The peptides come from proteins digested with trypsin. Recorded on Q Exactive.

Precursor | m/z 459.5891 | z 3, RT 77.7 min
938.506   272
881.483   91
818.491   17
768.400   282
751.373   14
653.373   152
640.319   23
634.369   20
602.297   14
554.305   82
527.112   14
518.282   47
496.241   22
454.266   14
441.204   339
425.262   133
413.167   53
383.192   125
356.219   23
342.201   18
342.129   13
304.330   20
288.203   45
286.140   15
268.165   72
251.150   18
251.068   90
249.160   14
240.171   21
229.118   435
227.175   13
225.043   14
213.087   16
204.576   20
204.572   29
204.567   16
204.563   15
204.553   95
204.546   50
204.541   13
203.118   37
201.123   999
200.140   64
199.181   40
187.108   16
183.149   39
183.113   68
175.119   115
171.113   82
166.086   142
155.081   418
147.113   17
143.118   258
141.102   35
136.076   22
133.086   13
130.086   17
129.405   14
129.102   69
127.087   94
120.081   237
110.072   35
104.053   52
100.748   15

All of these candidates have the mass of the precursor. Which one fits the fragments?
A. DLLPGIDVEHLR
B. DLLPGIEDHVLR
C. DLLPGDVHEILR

A

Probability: 0.99
Matched peaks: 175.119 y1 | 288.203 y2 | 425.262 y3 | 554.305 y4 | 653.373 y5 | 768.400 y6 | 881.483 y7 | 938.506 y8 | 518.282 y9(2+) | 229.118 b2 | 342.201 b3 | 751.373 y6-NH3 | 201.123 a2 | 127.087 int(PG-CO) | 143.118 int(GI-CO) | 155.081 int(PG) | 171.113 int(GI) | 199.181 int(LL-CO) | 227.175 int(LL) | 251.150 int(HL) | 268.165 int(LPG) | 286.140 int(GID) | 383.192 int(PGID) | 110.072 Imm-H